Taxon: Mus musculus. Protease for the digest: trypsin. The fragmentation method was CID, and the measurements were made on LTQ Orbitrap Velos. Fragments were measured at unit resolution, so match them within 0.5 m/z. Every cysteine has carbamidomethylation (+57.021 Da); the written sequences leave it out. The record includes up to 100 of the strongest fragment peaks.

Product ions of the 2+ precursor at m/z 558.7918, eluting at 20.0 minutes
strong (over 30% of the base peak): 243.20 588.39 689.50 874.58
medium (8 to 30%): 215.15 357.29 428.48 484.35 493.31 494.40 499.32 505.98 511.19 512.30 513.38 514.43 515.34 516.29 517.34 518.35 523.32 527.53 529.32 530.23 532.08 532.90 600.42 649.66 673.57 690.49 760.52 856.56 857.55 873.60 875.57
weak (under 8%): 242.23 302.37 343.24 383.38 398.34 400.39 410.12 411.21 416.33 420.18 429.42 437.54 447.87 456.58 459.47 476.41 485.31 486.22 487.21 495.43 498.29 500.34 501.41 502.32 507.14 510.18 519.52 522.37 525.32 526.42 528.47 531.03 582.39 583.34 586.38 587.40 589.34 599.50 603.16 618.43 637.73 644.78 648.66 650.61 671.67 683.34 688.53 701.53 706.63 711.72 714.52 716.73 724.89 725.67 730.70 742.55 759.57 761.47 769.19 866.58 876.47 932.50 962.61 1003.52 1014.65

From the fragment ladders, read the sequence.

Converting the precursor at m/z 558.7918 (2+) to neutral mass gives 1115.569 Da.

From the C-terminus, the y series, with water plus one proton (19.018) as its origin:
y2 302.37: +283.35 = a gap, perhaps P + W
y3 416.33: +113.96 = N
y4 517.34: +101.01 = T
y5 588.39: +71.05 = A
y6 689.50: +101.11 = T
y7 760.52: +71.02 = A
y8 874.58: +114.06 = N
y9 1003.52: +128.94 = E
Beyond the last y ion, up to the whole peptide (MH+): 113.06 = L/I

b series from the N-terminal end, starting value H+ (1.007):
b2 243.20: +242.19 = a gap, perhaps E + L/I, or K/Q + N
b3 357.29: +114.09 = N
b5 529.32: +172.03 = a gap, perhaps A + T, or D + G
b6 600.42: +71.10 = A
b7 701.53: +101.11 = T
b9 962.61: +261.08 = a gap, perhaps C(+57.02) + T, or F + N, or M(+15.99) + N
Last b ion to whole peptide (MH+, less water): 135.96 = an unresolved gap

Across the two ladders, b 962.61 to the complement of y 302.37: 147.40 = F

These steps get as far as LENATATNF<gap 135.96>, leaving the gaps open. Any L could be I.

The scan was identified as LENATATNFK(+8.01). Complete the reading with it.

Gap 135.96 -> K(+8.01) (136.109)
Total: 1115.570 Da calculated, 1115.569 Da from the precursor.

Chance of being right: 0.99
Marked peaks:
y2: 302.37
y3: 416.33
y4: 517.34
y5: 588.39
y6: 689.50
y7: 760.52
y8: 874.58
y9: 1003.52
b2: 243.20
b3: 357.29
b5: 529.32
b6: 600.42
b7: 701.53
b9: 962.61
y3-H2O: 398.34
y4-H2O: 499.32
y7-H2O: 742.55
y8-H2O: 856.56
b4-NH3: 411.21
b5-NH3: 512.30
b6-H2O: 582.39
b7-H2O: 683.34
a2: 215.15
a4: 400.39
y4 iso1: 518.35
y5 iso1: 589.34
y6 iso1: 690.49
y7 iso1: 761.47
y8 iso1: 875.57